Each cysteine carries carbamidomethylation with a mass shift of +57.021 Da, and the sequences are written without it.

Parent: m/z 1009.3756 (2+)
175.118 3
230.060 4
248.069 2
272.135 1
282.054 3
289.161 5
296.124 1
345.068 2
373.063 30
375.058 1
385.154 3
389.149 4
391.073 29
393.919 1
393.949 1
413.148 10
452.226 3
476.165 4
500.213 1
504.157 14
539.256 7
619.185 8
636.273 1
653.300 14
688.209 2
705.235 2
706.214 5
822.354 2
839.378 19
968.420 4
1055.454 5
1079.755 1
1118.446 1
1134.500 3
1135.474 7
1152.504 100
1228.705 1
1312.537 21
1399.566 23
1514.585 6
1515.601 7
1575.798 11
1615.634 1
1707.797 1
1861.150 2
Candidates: no peptide assigned
Measured neutral mass: 2016.737 Da

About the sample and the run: Sampled organism(s): Schistosoma mansoni. The proteins had been digested by trypsin. Recorded on Q Exactive HF.